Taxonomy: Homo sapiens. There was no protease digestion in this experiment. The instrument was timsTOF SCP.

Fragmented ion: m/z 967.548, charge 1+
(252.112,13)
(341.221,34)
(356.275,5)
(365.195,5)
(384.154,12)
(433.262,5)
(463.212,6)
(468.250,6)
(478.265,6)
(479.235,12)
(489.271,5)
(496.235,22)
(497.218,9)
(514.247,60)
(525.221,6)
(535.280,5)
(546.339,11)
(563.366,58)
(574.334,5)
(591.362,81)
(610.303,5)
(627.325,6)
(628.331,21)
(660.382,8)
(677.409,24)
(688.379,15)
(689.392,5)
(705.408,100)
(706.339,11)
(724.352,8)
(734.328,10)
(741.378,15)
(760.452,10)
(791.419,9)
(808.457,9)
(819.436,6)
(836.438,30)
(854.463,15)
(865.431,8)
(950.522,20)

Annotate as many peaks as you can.
int(HN) (252.112) | b3 (341.221) | int(NLH) (365.195) | int(NLHN) (479.235) | y4-H2O (496.235) | y4-NH3 (497.218) | y4 (514.247) | a5 (563.366) | b5-NH3 (574.334) | b5 (591.362) | y5-NH3 (610.303) | y5 (627.325) | a6 (677.409) | b6-NH3 (688.379) | b6-NH3 isotope (689.392) | b6 (705.408) | y6-NH3 (724.352) | y6 (741.378) | a7 (808.457) | b7-NH3 (819.436) | b7 (836.438) | y7 (854.463) | precursor-NH3 (950.522)

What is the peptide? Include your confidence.
LLNLHNMI (99%)

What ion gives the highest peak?
The peak at m/z 705.408 is assigned to b6, which represents the first 6 residues (LLNLHN), charge 1+.